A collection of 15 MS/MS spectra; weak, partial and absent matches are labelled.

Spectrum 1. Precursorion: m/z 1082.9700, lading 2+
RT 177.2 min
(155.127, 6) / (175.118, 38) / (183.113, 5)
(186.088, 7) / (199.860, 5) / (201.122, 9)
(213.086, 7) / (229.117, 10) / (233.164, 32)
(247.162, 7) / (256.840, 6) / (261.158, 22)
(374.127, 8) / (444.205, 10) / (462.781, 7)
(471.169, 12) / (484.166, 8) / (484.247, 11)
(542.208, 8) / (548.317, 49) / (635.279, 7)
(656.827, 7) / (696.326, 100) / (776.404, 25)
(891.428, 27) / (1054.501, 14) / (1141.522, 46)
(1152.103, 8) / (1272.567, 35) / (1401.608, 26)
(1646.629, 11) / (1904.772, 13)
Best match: FLGSNDEEMSYDNNPYIR isolated at M+1, probability 0.85; or other, probability 0.15
Mods: none
Molecular formula: C93H134N24O34S
Bonds covered: 9 of 17
Protein match: Collagen alpha-1(V) chain (COL5A1, P20908)
Location: 1766-1783
Neutral mass: 2163.925 Da (M+1 peak)
Marked peaks:
y1	175.118
a2	233.164
b2	261.158
int. GSND	374.127
y4	548.317
y6	776.404
y7	891.428
y8	1054.501
y9	1141.522
y10	1272.567
y11	1401.608

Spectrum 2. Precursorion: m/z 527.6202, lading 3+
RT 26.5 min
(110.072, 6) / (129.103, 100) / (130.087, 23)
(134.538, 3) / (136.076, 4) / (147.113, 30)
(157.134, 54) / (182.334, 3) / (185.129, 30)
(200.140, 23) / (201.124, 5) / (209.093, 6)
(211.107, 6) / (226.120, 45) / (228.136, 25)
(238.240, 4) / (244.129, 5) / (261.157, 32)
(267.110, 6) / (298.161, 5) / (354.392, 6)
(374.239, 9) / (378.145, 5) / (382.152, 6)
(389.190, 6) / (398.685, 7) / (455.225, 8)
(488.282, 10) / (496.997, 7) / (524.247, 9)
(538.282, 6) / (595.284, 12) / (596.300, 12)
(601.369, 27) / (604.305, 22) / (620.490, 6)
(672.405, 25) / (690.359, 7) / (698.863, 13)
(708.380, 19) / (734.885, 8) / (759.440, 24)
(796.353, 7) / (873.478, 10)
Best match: LAKEEHNSALNLNK, probability 0.99
Mods: none
Molecular formula: C67H113N21O23
Bonds covered: 9 of 13
Protein match: Dynein regulatory complex subunit 2 (CCDC65, Q8IXS2)
Location: 47-60
Neutral mass: 1579.839 Da
Marked peaks:
imm. H	110.072
y1-H2O	129.103
y1-NH3	130.087
y1	147.113
a2	157.134
b2	185.129
int. AK	200.140
int. LN	228.136
y2-NH3	244.129
y2	261.157
int. EH	267.110
y3	374.239
b8++	455.225
y4	488.282
int. KEEH	524.247
b10-H2O++	538.282
y5	601.369
b11++	604.305
y6	672.405
b6-H2O	690.359
y12++	698.863
b6	708.380
y7	759.440
y8	873.478

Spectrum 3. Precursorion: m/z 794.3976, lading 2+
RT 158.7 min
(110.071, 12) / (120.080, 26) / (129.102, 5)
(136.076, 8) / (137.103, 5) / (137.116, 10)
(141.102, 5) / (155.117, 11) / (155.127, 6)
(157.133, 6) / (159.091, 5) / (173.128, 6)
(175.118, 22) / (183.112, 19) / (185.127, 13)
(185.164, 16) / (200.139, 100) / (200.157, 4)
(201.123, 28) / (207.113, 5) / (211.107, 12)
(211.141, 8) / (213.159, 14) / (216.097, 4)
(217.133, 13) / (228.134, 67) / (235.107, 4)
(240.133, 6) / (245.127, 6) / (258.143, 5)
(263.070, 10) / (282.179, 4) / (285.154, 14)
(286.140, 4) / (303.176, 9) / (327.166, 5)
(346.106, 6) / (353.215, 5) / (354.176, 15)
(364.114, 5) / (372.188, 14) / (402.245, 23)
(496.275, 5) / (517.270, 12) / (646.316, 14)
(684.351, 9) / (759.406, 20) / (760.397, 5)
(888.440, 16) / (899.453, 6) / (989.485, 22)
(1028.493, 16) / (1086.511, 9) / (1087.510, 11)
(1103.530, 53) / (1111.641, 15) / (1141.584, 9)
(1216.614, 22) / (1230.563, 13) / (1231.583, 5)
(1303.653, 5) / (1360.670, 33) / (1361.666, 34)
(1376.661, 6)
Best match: NLGSINTELQ[Deamidated]DVQR, probability 0.90
Mods: deamidation on Q10
Molecular formula: C65H110N20O26
Bonds covered: 12 of 13
Protein match: Vesicle-trafficking protein SEC22b (SEC22B, O75396)
Location: 134-147
Neutral mass: 1586.781 Da
Marked peaks:
int. SI-CO	173.128
y1	175.118
int. SI-H2O	183.112
a2	200.139
int. SI	201.123
b2-NH3	211.107
int. NT	216.097
b2	228.134
int. LGS-H2O	240.133
int. LGS	258.143
b3	285.154
y2	303.176
b4-H2O	354.176
b4	372.188
y3	402.245
y4	517.270
y5	646.316
y6	759.406
y7	888.440
y8	989.485
y9-NH3	1086.511
y9-NH3 isotope	1087.510
y9	1103.530
y10	1216.614
y11	1303.653
y12	1360.670
y12 isotope	1361.666

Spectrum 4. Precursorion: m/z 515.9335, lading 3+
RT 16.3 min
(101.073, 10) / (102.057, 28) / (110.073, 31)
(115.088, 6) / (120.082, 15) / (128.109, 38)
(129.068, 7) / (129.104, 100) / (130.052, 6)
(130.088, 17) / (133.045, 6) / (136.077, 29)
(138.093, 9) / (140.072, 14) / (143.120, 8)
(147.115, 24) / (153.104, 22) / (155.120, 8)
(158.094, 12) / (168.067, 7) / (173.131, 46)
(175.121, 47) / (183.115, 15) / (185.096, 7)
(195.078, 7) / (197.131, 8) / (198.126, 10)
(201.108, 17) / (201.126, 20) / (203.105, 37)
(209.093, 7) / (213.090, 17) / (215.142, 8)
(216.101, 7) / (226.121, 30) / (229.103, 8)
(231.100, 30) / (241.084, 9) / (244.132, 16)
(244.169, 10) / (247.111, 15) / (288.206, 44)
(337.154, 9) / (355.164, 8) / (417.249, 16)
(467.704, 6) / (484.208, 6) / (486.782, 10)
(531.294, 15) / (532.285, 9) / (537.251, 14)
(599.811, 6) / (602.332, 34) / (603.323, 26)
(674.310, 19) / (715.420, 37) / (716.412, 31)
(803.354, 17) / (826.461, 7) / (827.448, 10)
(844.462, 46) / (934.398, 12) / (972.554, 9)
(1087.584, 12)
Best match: VTEEN[Deamidated]KELANELR, probability 0.50; or VTEENKELANELR isolated at M+1, probability 0.40
Deamidation and a 13C precursor both add about 1 Da.
Protein match: Thrombospondin-1 (THBS1, P07996)
Location: 301-313
Neutral mass: 1544.779 Da
Marked peaks, assuming the first:
imm. E	102.057
y1-NH3	158.094
a2	173.131
y1	175.121
b2-H2O	183.115
b2	201.126
y2	288.206
y3	417.249
y8++	486.782
y4	531.294
y10-H2O++	599.811
y5	602.332
y6	715.420
y7	844.462
y8	972.554
y9	1087.584

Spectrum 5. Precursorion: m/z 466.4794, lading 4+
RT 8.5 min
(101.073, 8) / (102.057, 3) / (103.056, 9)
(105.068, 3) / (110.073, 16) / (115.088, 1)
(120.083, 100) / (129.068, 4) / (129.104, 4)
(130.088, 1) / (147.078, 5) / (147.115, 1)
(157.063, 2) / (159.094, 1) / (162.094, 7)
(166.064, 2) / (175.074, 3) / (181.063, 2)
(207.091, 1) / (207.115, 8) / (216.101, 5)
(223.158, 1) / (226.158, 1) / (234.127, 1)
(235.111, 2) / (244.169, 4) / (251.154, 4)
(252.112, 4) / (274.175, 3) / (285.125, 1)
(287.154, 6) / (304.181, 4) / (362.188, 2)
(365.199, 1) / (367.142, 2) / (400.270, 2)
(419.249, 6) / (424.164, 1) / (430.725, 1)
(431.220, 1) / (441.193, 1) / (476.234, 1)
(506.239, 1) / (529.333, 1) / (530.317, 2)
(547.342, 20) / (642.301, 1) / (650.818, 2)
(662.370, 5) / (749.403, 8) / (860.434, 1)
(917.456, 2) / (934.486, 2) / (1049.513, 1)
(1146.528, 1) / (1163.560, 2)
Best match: FSSQIHNN[Deamidated]GQSDFRPK, probability 0.80; or FSSQIHNNGQSDFRPK isolated at M+1, probability 0.05; or other, probability 0.15
Protein match: Lysyl oxidase homolog 2 (LOXL2, Q9Y4K0)
Location: 599-614
Neutral mass: 1861.888 Da
Marked peaks, assuming the first:
imm. Q	101.073
imm. H	110.073
imm. F	120.083
y1-H2O	129.104
y1-NH3	130.088
int. SS-CO	147.078
y1	147.115
int. SS-H2O	157.063
int. SS	175.074
a2	207.115
int. SQ	216.101
int. IH-CO	223.158
y2-H2O	226.158
b2	235.111
y2	244.169
int. IH	251.154
int. HN	252.112
y4++	274.175
int. FR	304.181
int. IHN	365.199
int. HNN[Deamidated]	367.142
y3	400.270
int. HNN[Deamidated]G	424.164
y7-NH3++	430.725
int. SDFR	506.239
y4-H2O	529.333
y4-NH3	530.317
y4	547.342
y11-NH3++	642.301
y11++	650.818
y5	662.370
y6	749.403
y7-NH3	860.434
y8-NH3	917.456
y8	934.486
y9	1049.513
y10-NH3	1146.528
y10	1163.560

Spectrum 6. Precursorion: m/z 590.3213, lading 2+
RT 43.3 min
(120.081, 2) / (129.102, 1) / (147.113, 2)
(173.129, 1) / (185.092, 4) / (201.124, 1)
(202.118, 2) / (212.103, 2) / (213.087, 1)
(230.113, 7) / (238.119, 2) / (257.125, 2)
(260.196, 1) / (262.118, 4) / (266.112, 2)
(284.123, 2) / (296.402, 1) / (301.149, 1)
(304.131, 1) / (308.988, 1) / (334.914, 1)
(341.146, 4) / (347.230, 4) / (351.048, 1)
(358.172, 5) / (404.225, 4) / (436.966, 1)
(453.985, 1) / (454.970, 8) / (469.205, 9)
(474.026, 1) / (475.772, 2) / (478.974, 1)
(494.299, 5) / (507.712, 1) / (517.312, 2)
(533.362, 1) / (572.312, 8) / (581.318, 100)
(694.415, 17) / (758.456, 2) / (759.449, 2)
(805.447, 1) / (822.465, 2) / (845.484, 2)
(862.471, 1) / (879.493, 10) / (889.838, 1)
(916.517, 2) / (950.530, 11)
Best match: QTAGQLSFSIK, probability 0.99
Mods: none
Molecular formula: C52H86N14O17
Bonds covered: 9 of 10
Protein match: Hemojuvelin (HJV, Q6ZVN8)
Location: 289-299
Neutral mass: 1178.628 Da
Marked peaks:
imm. F	120.081
y1-H2O	129.102
y1	147.113
int. LS-CO	173.129
int. LS	201.124
a2	202.118
b2-H2O	212.103
b2-NH3	213.087
b2	230.113
int. AGQ	257.125
y2	260.196
b3-NH3	284.123
b3	301.149
b4-NH3	341.146
y3	347.230
b4	358.172
b5-NH3	469.205
y9++	475.772
y4	494.299
y5	581.318
y6	694.415
y7-NH3	805.447
y7	822.465
y8-NH3	862.471
y8	879.493
y9	950.530

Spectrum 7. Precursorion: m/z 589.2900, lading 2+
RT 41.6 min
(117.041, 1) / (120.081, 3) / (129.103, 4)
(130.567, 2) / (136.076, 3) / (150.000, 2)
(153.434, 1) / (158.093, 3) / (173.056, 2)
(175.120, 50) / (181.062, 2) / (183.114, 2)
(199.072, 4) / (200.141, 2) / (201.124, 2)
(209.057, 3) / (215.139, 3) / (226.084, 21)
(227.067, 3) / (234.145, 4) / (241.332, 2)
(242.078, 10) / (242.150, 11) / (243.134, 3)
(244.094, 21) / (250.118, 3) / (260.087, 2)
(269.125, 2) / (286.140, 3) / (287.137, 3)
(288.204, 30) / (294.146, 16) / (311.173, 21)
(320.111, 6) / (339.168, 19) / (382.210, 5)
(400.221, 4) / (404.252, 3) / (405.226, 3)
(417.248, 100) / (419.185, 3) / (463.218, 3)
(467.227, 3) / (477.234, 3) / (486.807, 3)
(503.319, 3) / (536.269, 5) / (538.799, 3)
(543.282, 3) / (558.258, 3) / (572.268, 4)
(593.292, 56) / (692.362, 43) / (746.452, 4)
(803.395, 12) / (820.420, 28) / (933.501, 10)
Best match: ENIQVGMMVR isolated at M+1, probability 0.90
Mods: none
Molecular formula: C48H85N15O15S2
Bonds covered: 7 of 9
Protein match: E3 ubiquitin-protein ligase HERC2 (HERC2, O95714)
Location: 2569-2578
Neutral mass: 1176.565 Da (M+1 peak)
Marked peaks:
y1-NH3	158.093
y1	175.120
b2-H2O	226.084
b2-NH3	227.067
int. IQ	242.150
b2	244.094
int. GMM	320.111
b3-H2O	339.168
y3	405.226
b4-H2O	467.227
y4	536.269
y5	593.292
y6	692.362
y7-NH3	803.395
y7	820.420
y8	933.501

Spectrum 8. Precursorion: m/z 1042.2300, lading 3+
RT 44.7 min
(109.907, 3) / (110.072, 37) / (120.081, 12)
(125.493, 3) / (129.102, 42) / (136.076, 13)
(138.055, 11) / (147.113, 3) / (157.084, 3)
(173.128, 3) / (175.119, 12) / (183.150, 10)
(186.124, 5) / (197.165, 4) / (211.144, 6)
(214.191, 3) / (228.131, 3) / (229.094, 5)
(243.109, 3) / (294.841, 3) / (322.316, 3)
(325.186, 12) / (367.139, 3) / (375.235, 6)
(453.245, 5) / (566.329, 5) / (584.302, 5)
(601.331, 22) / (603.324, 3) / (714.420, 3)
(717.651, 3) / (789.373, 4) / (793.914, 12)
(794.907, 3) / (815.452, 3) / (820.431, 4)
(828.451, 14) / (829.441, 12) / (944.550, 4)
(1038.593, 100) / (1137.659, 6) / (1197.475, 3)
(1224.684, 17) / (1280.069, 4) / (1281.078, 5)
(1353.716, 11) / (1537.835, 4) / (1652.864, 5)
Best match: KLNNLTFLYLDHNALESVPLNLPESLR isolated at M+1, probability 0.85; or other, probability 0.15
Mods: none
Molecular formula: C142H227N37O42
Bonds covered: 12 of 26
Protein match: Mimecan (OGN, P20774)
Location: 211-237
Neutral mass: 3123.668 Da (M+1 peak)
Marked peaks:
imm. H	110.072
imm. F	120.081
imm. Y	136.076
y1	175.119
int. PL-CO	183.150
int. PL	211.144
a2	214.191
int. LN	228.131
int. NN	229.094
int. PLN	325.186
y3	375.235
b4-NH3	453.245
b5-NH3	566.329
y5-NH3	584.302
y5	601.331
y6	714.420
b13++	793.914
b14-H2O++	820.431
y7	828.451
b14++	829.441
b8	944.550
y9	1038.593
y10	1137.659
y11	1224.684
y12	1353.716
y14	1537.835

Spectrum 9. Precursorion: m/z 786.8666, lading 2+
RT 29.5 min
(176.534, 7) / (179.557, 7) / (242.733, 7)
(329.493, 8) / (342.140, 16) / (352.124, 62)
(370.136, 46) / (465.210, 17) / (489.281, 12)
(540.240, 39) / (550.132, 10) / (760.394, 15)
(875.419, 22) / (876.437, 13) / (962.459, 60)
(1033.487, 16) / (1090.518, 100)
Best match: [Gln->pyro-Glu]-QGNSLGASDGVDNTVR, probability 0.90
Mods: cyclisation to pyroglutamate on the N-terminus
Molecular formula: C62H101N21O27
Bonds covered: 7 of 15
Protein match: Holliday junction recognition protein (HJURP, Q8NCD3)
Location: 694-709
Neutral mass: 1571.719 Da
Marked peaks:
a4	342.140
b4-H2O	352.124
b4	370.136
b5-H2O	465.210
y4	489.281
b6	540.240
y7	760.394
y8	875.419
y9	962.459
y10	1033.487
y11	1090.518

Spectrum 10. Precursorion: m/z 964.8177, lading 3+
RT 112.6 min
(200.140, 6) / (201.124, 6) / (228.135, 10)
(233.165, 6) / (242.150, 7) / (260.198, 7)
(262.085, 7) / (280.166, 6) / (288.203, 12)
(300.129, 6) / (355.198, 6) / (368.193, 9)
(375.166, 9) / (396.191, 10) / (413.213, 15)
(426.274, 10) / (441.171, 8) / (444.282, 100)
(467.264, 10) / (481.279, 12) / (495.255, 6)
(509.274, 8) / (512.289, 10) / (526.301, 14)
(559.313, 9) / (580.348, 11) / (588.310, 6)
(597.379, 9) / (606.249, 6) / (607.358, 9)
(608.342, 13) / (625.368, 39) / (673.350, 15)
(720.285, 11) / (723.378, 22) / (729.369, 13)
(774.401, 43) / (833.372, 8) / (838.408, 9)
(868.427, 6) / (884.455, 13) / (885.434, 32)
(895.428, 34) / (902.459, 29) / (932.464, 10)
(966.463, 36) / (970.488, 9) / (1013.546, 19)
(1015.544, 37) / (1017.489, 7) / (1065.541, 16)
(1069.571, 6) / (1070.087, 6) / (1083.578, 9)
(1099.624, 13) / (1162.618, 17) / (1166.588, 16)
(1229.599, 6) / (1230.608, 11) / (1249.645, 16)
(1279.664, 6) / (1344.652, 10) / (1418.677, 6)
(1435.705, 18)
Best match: LGGGQLVSEELM[Oxidation]NLGESFIQTNDPSLK, probability 0.99
Mods: oxidation on M12
Molecular formula: C124H202N32O45S
Bonds covered: 18 of 26
Protein match: Zinc finger homeobox protein 3 (ZFHX3, Q15911)
Location: 917-943
Neutral mass: 2891.431 Da
Marked peaks:
a3	200.140
int. SL	201.124
b3	228.135
int. QL	242.150
y2	260.198
int. M[Oxidation]N	262.085
int. GGGQ	300.129
b5-NH3	396.191
b5	413.213
y4-H2O	426.274
y4	444.282
b6-NH3	509.274
b6	526.301
y5	559.313
b7-H2O	607.358
b7-NH3	608.342
b7	625.368
y6	673.350
y7	774.401
y8-H2O	884.455
y8-NH3	885.434
y8	902.459
b10	970.488
y9	1015.544
y18-H2O++	1017.489
b11	1083.578
y10	1162.618
b12	1230.608
y11	1249.645
b13	1344.652
y13-NH3	1418.677
y13	1435.705

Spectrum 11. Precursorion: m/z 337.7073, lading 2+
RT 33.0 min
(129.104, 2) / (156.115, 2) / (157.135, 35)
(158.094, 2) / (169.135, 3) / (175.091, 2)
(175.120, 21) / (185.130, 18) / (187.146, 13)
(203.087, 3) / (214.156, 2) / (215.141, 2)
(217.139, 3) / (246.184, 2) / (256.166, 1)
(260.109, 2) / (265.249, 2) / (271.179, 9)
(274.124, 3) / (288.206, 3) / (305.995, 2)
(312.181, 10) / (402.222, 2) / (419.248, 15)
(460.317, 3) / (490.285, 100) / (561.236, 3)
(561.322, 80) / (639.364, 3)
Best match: LAAMLR, probability 0.55; or IAAMLR, probability 0.25; or LAAMIR, probability 0.15
The sequence fits with Ile and with Leu.
Neutral mass: 673.400 Da
Marked peaks, assuming the first:
a2	157.135
y1-NH3	158.094
int. AM-CO	175.091
y1	175.120
b2	185.130
int. AM	203.087
b3	256.166
y2-NH3	271.179
int. AAM	274.124
y2	288.206
y3-NH3	402.222
y3	419.248
y4	490.285
y5	561.322

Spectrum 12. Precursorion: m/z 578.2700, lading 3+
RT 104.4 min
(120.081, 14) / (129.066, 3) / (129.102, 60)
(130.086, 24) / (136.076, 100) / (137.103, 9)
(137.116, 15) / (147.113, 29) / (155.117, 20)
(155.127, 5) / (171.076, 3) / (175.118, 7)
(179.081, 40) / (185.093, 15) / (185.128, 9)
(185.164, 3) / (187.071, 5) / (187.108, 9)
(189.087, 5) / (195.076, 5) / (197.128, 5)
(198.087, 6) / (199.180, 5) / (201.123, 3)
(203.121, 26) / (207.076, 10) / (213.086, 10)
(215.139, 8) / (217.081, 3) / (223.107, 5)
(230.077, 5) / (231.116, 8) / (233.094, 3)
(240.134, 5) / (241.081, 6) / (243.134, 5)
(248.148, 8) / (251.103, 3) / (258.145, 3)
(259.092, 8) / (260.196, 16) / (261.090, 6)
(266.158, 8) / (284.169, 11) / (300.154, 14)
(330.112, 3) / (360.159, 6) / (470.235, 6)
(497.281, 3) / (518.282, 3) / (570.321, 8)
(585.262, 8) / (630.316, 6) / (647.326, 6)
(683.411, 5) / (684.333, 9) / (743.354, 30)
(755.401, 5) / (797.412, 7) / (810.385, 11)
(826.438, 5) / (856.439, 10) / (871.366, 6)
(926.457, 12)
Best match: [Carbamyl]-YSEKEDKYEEEIK, probability 0.99
Mods: carbamylation on the N-terminus
Molecular formula: C75H113N17O30
Bonds covered: 6 of 12
Protein match: Tropomyosin alpha-4 chain (TPM4, P67936)
Location: 178-190
Neutral mass: 1731.788 Da
Marked peaks:
y1-H2O	129.102
y1-NH3	130.086
imm. Y	136.076
y1	147.113
a1	179.081
b1	207.076
y2	260.196
y4	518.282
y5	647.326
y6	810.385

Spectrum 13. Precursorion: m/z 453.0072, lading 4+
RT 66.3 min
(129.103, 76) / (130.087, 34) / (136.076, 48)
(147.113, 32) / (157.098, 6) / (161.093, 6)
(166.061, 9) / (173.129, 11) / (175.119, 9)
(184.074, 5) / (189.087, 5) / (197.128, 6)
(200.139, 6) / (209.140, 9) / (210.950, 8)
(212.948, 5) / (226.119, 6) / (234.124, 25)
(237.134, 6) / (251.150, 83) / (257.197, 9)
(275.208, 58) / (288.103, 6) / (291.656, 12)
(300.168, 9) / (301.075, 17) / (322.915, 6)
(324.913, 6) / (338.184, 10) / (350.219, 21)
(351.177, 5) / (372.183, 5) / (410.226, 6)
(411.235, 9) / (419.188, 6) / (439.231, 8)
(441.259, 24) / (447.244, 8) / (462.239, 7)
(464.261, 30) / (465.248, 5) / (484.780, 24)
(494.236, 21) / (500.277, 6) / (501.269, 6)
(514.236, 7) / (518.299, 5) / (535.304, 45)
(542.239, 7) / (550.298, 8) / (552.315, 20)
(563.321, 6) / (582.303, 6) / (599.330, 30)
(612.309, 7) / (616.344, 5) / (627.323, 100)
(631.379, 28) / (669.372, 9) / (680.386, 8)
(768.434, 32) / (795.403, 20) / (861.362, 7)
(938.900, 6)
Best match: LHVNYLTSLHLQDKK, probability 0.99
Mods: none
Molecular formula: C82H133N23O23
Bonds covered: 12 of 14
Protein match: AT-rich interactive domain-containing protein 5B (ARID5B, Q14865)
Location: 879-893
Neutral mass: 1808.000 Da
Marked peaks:
y1-H2O	129.103
y1-NH3	130.087
imm. Y	136.076
y1	147.113
int. TS-CO	161.093
int. TS	189.087
int. HV-CO	209.140
int. HV	237.134
b2	251.150
y2-H2O	257.197
y2	275.208
int. SLH	338.184
b3	350.219
int. HVN	351.177
int. TSLH	439.231
y7++	441.259
b4	464.261
y8++	484.780
int. HLQD	494.236
y4-H2O	500.277
y4-NH3	501.269
y4	518.299
y9++	535.304
a5	599.330
b5	627.323
y5	631.379
y6	768.434

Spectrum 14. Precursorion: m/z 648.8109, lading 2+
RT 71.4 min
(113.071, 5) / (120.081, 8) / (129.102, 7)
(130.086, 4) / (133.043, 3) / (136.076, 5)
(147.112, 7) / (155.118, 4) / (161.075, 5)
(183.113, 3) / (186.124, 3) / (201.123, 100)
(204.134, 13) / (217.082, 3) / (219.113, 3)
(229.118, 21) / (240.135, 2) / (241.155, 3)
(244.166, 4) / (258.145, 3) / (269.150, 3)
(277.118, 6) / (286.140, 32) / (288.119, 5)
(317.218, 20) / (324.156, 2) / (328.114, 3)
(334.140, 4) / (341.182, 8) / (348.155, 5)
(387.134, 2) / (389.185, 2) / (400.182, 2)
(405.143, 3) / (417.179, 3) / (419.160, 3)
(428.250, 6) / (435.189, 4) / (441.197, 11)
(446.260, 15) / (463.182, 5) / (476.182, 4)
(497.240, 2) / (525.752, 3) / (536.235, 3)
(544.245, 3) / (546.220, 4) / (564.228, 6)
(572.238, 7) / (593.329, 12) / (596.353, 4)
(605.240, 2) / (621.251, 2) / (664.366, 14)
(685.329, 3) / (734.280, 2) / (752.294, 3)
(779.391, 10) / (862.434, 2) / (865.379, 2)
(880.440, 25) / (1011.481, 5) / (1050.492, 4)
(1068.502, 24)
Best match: N[Deamidated]LGMTDAFELGK, probability 0.99
Mods: deamidation on N1
Molecular formula: C56H89N13O20S
Bonds covered: 10 of 11
Protein match: Serpin B6 (SERPINB6, P35237)
Location: 288-299
Neutral mass: 1295.607 Da
Marked peaks:
imm. F	120.081
y1-H2O	129.102
y1-NH3	130.086
y1	147.112
y2-H2O	186.124
a2	201.123
y2	204.134
int. TD	217.082
int. AF	219.113
b2	229.118
a3	258.145
int. FE	277.118
b3	286.140
int. TDA	288.119
y3	317.218
int. DAF	334.140
int. AFE	348.155
a4	389.185
int. GMTD	405.143
b4	417.179
int. MTDA	419.160
y4-H2O	428.250
int. TDAF	435.189
y4	446.260
int. DAFE	463.182
y9-H2O++	497.240
y10-H2O++	525.752
y5	593.329
y6	664.366
y7	779.391
y8-H2O	862.434
y8	880.440
y9	1011.481
y10-H2O	1050.492
y10	1068.502

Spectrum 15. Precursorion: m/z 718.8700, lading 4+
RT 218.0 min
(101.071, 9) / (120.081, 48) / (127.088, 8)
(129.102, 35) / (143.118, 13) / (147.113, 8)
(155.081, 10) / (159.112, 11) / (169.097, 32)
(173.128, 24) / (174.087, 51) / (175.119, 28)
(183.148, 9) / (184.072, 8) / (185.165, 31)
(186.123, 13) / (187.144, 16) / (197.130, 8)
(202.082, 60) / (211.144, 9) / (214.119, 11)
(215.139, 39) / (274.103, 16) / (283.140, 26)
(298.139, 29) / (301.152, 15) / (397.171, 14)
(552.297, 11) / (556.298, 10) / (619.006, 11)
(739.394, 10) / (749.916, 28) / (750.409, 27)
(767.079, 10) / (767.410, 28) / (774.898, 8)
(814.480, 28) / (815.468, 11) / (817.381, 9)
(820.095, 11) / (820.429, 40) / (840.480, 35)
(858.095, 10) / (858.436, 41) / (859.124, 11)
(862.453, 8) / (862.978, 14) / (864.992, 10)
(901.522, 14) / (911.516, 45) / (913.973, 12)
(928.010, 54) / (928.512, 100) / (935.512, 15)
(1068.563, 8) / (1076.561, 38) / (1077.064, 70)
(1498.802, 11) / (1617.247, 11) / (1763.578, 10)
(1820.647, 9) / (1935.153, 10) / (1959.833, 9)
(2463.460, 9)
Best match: NSVNGTFPAEPMKGPIAMQSGPKPLFR isolated at M+1, probability 0.50; or NSVN[Deamidated]GTFPAEPMKGPIAMQSGPKPLFR, probability 0.35; or other, probability 0.15
Protein match: B-lymphocyte antigen CD20 (MS4A1, P11836)
Location: 6-32
Neutral mass: 2871.451 Da (M+1 peak)
Marked peaks, assuming the first:
imm. Q	101.071
imm. F	120.081
a2	174.087
y1	175.119
b2-H2O	184.072
b2	202.082
b3-H2O	283.140
int. PAE	298.139
b3	301.152
y17+++	619.006
y14++	749.916
y21+++	767.079
y21+++ isotope	767.410
y7	814.480
b8	817.381
y8	901.522
y17++	928.010
y17++ isotope	928.512
y20++	1076.561
y20++ isotope	1077.064
y14	1498.802

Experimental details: Derived from Homo sapiens. Enzymatic digestion was performed using trypsin. Peptides were fragmented with HCD.